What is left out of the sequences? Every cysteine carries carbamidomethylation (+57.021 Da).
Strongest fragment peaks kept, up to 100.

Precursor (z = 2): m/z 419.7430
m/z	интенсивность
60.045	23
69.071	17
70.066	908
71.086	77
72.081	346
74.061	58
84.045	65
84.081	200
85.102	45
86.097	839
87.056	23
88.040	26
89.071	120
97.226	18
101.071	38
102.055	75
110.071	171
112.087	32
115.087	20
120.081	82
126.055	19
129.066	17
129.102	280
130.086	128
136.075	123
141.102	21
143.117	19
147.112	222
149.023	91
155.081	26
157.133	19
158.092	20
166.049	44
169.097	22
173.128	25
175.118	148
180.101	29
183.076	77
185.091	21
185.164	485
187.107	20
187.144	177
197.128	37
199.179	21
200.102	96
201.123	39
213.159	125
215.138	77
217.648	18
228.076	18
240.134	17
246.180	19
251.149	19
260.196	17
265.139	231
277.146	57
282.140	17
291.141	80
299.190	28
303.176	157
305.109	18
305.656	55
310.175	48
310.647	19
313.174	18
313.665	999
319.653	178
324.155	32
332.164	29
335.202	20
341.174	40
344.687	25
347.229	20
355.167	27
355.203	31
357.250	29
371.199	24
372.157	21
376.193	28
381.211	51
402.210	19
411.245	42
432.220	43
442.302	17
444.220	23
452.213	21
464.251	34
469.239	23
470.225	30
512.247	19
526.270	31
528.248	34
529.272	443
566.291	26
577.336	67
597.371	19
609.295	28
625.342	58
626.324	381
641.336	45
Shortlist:
1) IVPPEQR (confidence 99%)
Formula: C37H63N11O11
Calculated mass: 837.4709 Da
Precursor mass error: +0.7 ppm
Share of listed intensity explained: 58%
Protein match: Caveolae-associated protein 4a (cavin4a, A1L260)
Taxon: Danio rerio
Precursor neutral mass: 837.471 Da
Order taken from the database: I1-V2
Assigned peaks:
313.665: y5²⁺
70.066: imm P
86.097: imm L/I
185.164: a2
529.272: y4
626.324: y5
72.081: imm V
265.139: y4²⁺
303.176: y2
175.118: y1
213.159: b2
102.055: imm E
84.045: imm E-H2O
432.220: y3
101.071: imm Q
197.128: internal VP
112.087: imm R-NH3
324.155: internal PPE
609.295: y5-NH3
452.213: internal PPEQ
158.092: y1-NH3
512.247: y4-NH3

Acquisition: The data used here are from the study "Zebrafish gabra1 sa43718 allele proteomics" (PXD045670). Sample origin: Danio rerio. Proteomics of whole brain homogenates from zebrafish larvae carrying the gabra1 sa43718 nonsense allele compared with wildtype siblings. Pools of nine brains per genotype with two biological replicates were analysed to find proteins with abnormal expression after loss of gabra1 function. Recorded for this sample: material: whole brain homogenate. Digestion enzyme: trypsin. Instrument for these spectra: Q Exactive.